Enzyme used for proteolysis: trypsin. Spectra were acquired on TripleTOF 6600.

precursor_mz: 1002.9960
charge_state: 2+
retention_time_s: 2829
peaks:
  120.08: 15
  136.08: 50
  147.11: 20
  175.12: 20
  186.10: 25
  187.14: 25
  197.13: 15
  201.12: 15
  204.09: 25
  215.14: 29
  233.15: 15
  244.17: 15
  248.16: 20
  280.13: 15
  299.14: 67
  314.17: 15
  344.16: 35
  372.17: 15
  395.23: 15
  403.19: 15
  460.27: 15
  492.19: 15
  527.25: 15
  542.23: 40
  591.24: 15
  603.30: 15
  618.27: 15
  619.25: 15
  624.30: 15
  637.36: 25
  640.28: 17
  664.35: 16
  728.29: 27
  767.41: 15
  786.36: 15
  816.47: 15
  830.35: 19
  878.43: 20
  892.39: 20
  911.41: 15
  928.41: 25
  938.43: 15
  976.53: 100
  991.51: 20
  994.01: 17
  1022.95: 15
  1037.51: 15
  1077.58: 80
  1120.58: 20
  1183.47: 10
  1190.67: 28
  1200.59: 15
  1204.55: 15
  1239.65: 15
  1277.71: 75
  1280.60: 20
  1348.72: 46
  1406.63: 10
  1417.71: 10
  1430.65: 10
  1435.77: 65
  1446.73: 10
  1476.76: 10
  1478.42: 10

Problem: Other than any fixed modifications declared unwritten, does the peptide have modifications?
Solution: The answer is no.

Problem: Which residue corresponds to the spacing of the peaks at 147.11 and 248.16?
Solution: The difference is 101.05, which corresponds to threonine (T), residue mass 101.05.

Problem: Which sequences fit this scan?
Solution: YYGGESASITPLEELFTK, probability 0.99

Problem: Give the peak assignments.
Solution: {"y1 +K": 147.11, "y2 +T": 248.16, "y3 +F": 395.23, "y5 +EL": 637.36, "y8 +PLE": 976.53, "y9 +T": 1077.58, "y10 +I": 1190.67, "y11 +S": 1277.71, "y12 +A": 1348.72, "y13 +S": 1435.77, "b7": 728.29, "b9 +SI": 928.41, "a2": 299.14, "int(IT-CO)": 187.14, "int(SI)": 201.12, "int(IT)": 215.14, "immonium F": 120.08, "immonium Y": 136.08}